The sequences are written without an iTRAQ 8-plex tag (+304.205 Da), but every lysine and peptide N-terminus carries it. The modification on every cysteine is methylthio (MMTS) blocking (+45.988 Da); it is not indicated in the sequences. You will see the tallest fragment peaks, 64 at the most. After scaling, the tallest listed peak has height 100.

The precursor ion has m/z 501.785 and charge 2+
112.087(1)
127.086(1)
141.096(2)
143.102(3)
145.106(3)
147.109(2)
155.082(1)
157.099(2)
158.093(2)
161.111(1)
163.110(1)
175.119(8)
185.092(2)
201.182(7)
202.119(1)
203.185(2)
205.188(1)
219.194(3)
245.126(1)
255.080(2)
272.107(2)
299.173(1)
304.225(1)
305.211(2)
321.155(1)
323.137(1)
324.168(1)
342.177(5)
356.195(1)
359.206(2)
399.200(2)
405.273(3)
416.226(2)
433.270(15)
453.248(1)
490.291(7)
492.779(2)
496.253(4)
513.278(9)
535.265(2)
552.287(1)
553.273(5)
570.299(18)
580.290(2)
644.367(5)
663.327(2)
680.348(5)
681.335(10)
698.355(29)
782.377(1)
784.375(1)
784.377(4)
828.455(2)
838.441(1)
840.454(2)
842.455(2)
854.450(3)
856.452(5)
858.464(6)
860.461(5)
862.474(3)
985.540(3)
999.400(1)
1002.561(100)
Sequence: QGPGPSR
Probability correct: 99%
Alternative assignments: nothing close
PTMs: only the fixed ones
Elemental formula: C35[13C]7H71N14[15N]O13
Theoretical neutral mass: 1001.5561 Da
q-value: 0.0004
Protein match: Keratin, type I cytoskeletal 19 (KRT19, P08727)
Protein's organism: Homo sapiens
Peak identities: imm(R-NH3) 112.087 | y1-NH3 158.093 | y1 175.119 | y2-NH3 245.126 | intact tag 305.211 | y3-NH3 342.177 | y3 359.206 | y4-NH3 399.200 | a1 405.273 | y4 416.226 | b1 433.270 | b2 490.291 | parent-H2O++ 492.779 | y5-NH3 496.253 | y5 513.278 | y6-H2O 552.287 | y6-NH3 553.273 | y6 570.299 | b4 644.367 | b6 828.455 | parent 1002.561

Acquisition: Origin (species): Homo sapiens. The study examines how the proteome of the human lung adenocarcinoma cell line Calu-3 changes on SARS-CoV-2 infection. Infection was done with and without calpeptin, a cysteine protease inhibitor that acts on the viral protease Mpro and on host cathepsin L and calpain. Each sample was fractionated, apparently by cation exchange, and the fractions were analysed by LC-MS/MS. Sample details: strain: Calu-3; material: cells. The peptides come from proteins digested with trypsin. The instrument used was TripleTOF 5600.